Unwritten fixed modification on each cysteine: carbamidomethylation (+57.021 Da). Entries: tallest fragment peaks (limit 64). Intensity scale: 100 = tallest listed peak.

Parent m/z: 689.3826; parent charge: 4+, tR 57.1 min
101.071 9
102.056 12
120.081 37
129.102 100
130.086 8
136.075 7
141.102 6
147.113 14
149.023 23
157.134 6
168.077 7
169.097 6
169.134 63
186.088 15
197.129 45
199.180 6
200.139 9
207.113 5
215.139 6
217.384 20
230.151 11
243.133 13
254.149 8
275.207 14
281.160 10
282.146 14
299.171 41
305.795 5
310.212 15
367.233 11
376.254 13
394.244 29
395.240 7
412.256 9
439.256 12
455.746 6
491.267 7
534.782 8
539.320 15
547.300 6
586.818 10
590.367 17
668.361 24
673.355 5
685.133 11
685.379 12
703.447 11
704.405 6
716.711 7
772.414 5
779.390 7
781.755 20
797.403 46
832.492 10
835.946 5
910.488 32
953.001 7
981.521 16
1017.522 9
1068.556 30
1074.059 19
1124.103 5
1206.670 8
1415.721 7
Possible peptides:
#1 QGLLPVLESFKVS[Formyl]FLSALEEYTKK | 40%
#2 QGLLPVLES[Formyl]FKVSFLSALEEYTKK | 25%
#3 QGLLPVLESFK[Formyl]VSFLSALEEYTKK | 20%
These differ only in where the modification sits.
Protein: Apolipoprotein A-I (APOA1, P02647) | Protein positions: 240-263 | Species: Homo sapiens | Observed mass: 2753.501 Da
Fragment matches (top candidate): a1+ (101.071), imm E (102.056), imm F (120.081), y1-H2O+ (129.102), y1-NH3+ (130.086), imm Y (136.075), y1+ (147.113), b2-H2O+ (168.077), PV-CO internal (169.134), b2+ (186.088), PV internal (197.129), LE-CO internal (215.139), TK internal (230.151), LE internal (243.133), y2+ (275.207), b3-H2O+ (281.160), b3-NH3+ (282.146), b3+ (299.171), LPV internal (310.212), y3+ (376.254), b4-H2O+ (394.244), b4+ (412.256), PVLE internal (439.256), y7++ (455.746), y8++ (491.267), y9++ (534.782), y4+ (539.320), b6-H2O+ (590.367), y5+ (668.361), PVLESF internal (673.355), b7-H2O+ (703.447), y6-H2O+ (779.390), y20+++ (781.755), y6+ (797.403), b8-H2O+ (832.492), y14++ (835.946), y7+ (910.488), y16++ (953.001), y8+ (981.521), y17++ (1017.522), y9+ (1068.556), y18++ (1074.059)

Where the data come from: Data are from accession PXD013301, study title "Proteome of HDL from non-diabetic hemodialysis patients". The sample was obtained from Homo sapiens. The sample: material: HDL from plasma; clinical group: healthy control (potential kidney donor). The protease here was trypsin. The instrument used was Q Exactive.